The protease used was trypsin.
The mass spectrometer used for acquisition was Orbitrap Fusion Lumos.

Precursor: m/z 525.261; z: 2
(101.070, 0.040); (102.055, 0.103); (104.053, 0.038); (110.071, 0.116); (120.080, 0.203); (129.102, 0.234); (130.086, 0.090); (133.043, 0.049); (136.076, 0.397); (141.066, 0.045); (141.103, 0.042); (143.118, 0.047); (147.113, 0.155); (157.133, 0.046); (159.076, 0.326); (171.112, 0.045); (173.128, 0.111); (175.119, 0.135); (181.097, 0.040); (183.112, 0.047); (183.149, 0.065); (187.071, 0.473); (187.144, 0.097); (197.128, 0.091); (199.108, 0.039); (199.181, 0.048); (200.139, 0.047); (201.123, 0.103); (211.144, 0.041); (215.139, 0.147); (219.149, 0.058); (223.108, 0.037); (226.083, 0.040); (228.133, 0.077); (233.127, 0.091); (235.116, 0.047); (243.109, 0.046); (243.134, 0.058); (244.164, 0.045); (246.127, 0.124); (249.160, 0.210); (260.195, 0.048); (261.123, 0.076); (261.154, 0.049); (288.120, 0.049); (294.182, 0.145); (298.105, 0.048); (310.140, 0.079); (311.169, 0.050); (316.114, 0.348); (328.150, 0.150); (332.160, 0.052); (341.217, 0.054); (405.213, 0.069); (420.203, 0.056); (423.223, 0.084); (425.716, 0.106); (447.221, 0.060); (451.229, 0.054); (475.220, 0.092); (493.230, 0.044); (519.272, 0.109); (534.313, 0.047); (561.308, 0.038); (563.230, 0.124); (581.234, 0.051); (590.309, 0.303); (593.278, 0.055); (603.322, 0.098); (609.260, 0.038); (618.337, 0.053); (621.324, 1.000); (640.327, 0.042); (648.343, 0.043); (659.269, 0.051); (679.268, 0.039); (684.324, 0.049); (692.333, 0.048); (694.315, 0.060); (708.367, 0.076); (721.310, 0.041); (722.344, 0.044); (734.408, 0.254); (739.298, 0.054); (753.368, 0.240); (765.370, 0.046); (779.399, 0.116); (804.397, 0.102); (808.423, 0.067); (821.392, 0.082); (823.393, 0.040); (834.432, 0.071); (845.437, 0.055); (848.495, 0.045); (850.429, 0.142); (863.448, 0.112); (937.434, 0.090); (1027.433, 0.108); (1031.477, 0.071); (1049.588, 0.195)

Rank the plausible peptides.
DAEIPTEFK
Confidence: very high, 99%

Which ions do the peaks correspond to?
147.113 -> y1, 294.182 -> y2, 423.223 -> y3, 621.324 -> y5, 311.169 -> y5²⁺, 734.408 -> y6, 863.448 -> y7, 187.071 -> b2, 316.114 -> b3, 129.102 -> y1-H2O, 130.086 -> y1-NH3, 405.213 -> y3-H2O, 845.437 -> y7-H2O, 298.105 -> b3-H2O, 159.076 -> a2, 288.120 -> a3, 310.140 -> int PTE-H2O, 328.150 -> int PTE, 475.220 -> int PTEF, 102.055 -> imm E, 120.080 -> imm F
Likely interfering peptide: LSPYAVMGGR, charge 2, m/z 525.77; its peaks: 175.119 -> y1, 201.123 -> b2, 420.203 -> y4, 519.272 -> y5, 590.309 -> y6, 753.368 -> y7, 850.429 -> y8